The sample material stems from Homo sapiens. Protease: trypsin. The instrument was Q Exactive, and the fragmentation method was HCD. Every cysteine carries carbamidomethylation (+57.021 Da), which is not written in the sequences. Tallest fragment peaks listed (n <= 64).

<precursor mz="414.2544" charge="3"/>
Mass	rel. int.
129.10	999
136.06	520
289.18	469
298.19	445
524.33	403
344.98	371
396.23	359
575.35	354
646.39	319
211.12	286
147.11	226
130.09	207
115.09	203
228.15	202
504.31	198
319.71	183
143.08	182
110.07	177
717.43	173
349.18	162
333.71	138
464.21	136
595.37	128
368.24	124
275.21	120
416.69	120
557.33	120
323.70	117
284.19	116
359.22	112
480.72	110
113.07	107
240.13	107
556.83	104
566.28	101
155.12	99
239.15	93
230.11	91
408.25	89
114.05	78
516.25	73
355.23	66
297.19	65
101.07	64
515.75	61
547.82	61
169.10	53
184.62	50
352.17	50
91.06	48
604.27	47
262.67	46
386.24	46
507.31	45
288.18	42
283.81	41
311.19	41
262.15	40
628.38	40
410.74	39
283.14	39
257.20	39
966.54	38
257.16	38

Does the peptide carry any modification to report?
No, there is none to report.

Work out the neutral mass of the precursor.
1239.741 Da, calculated as (m/z − 1.00728) × 3.

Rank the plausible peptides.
{"ARPAKAAATQKK": 0.99}

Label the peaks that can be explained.
- imm. Q, 101.07
- internal AA-CO, 115.09
- y1-H2O, 129.10
- y1-NH3, 130.09
- internal AA, 143.08
- y1, 147.11
- internal PA, 169.10
- b2-NH3, 211.12
- b2, 228.15
- internal TQ, 230.11
- internal QK, 257.16
- y2-H2O, 257.20
- b5(2+), 262.67
- y2, 275.21
- y5(2+), 288.18
- b6-H2O(2+), 289.18
- internal PAK, 297.19
- b6(2+), 298.19
- y6(2+), 323.70
- b7(2+), 333.71
- y7(2+), 359.22
- a4, 368.24
- y3-NH3, 386.24
- b4, 396.23
- prec-H2O(3+), 408.25
- b9-H2O(2+), 410.74
- y4, 504.31
- y10(2+), 507.31
- b5, 524.33
- b11(2+), 547.82
- y5-H2O, 557.33
- y5, 575.35
- b6, 595.37
- y6-H2O, 628.38
- y6, 646.39
- y7, 717.43
- b10, 966.54

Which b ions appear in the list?
b2, b4, b5, b6, b7, b10 and b11.

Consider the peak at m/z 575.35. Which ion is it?
The peak at m/z 575.35 is the ion y5, which here means the last 5 residues (ATQKK), charge 1+.

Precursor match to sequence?
Against the calculated m/z of 414.2543, the error is +0.2 ppm.

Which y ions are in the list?
y1, y2, y4, y5, y6, y7 and y10.